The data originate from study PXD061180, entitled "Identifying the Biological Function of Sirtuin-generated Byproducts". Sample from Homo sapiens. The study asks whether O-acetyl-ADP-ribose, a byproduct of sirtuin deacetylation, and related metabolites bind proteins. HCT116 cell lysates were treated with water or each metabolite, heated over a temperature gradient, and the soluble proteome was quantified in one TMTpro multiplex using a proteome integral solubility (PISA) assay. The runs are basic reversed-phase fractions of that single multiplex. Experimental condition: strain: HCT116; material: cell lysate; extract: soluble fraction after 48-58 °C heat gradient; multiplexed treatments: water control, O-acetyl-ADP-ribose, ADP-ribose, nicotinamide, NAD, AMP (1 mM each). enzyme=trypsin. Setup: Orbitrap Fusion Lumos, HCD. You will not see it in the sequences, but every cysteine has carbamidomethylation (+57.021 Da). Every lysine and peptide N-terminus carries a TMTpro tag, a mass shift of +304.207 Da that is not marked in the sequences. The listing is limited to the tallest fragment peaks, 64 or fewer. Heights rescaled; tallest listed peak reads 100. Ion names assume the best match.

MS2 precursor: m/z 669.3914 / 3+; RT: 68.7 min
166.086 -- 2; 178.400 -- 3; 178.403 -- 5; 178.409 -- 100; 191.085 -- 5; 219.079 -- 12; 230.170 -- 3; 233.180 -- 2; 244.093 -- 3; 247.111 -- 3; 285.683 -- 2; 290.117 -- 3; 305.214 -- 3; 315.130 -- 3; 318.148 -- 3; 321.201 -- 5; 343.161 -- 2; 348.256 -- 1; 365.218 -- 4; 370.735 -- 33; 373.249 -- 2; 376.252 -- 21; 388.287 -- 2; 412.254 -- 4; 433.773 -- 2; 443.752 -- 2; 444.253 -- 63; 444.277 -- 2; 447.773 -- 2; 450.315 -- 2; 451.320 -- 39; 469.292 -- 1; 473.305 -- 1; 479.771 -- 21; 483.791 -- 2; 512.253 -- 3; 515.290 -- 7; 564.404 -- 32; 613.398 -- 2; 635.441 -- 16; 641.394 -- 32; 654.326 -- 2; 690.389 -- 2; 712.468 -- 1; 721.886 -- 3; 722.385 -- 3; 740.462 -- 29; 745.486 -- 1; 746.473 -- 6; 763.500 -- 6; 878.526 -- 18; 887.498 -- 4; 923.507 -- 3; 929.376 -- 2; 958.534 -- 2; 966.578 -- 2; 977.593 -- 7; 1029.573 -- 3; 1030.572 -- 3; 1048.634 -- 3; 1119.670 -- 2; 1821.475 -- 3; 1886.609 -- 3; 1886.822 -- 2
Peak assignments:
ion	m/z
y1	451.320
y2	564.404
y3	635.441
y4	763.500
y5	878.526
y6	977.593
y7	1048.634
y8	1119.670
b1	376.252
b2	473.305
b4	641.394
b5	740.462
b6	887.498
b7	958.534
b8	1029.573
y4-H2O	745.486
y4-NH3	746.473
a1	348.256
a4	613.398
a5	712.468
int(M(+15.99)AA)	290.117
int(DQA)	315.130
int(AVM(+15.99))	318.148
int(VDQ)	343.161
int(PPAV)	365.218
int(PPAVM(+15.99))	512.253
intact tag	305.214
b8 M+1	1030.572
Best candidate: APPAVM(+15.99)AAVDQALK
Probability: 99%
Modified residues: oxidation on M6
Theoretical neutral mass: 2005.1527 Da
Precursor mass error: -0.2 ppm
Matched intensity: 45%
Backbone bonds with an ion: 12 of 13
From protein: Peroxisomal 2,4-dienoyl-CoA reductase [(3E)-enoyl-CoA-producing] (DECR2, Q9NUI1)
Location: 89-102
Residues whose order the peaks leave open: P3-A4